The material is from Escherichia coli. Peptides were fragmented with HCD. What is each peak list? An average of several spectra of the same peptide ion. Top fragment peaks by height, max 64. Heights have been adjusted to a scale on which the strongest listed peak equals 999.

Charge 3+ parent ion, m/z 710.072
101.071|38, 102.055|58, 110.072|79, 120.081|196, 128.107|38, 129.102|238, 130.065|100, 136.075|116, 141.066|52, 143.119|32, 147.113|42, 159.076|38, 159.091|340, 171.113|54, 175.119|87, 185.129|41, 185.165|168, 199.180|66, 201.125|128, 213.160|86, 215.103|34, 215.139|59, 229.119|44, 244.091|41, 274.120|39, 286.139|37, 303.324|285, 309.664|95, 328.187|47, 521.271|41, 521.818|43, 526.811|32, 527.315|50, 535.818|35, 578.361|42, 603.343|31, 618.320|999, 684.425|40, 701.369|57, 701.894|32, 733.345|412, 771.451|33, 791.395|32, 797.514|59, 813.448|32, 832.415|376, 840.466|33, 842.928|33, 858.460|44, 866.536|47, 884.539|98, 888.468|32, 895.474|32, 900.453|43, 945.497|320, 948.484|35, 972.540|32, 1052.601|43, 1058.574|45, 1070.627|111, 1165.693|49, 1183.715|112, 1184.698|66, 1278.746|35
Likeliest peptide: VIKETILSWLLVDPSSTAR (0.99)
Modified residues: none
Monoisotopic mass: 2127.1940 Da
Share of listed intensity explained: 64%
Bond coverage: 11 of 18
Order not fixed by the main ion series: V1-I2, K3-I6, S15-A18
Ion assignments:
- y6, 618.320
- y7, 733.345
- y8, 832.415
- imm W, 159.091
- y9, 945.497
- a2, 185.165
- internal LS, 201.125
- b10, 1183.715
- b9, 1070.627
- b8, 884.539
- y6 2+, 309.664
- y1, 175.119
- b2, 213.160
- b7, 797.514
- internal TI, 215.139
- imm E, 102.055
- b10-H2O, 1165.693
- b8-H2O, 866.536
- internal LVD, 328.187
- y10, 1058.574
- b9-H2O, 1052.601
- y5, 521.271
- b6, 684.425
- internal SW, 274.120
- b9 2+, 535.818
- internal VD, 215.103
- b9-H2O 2+, 526.811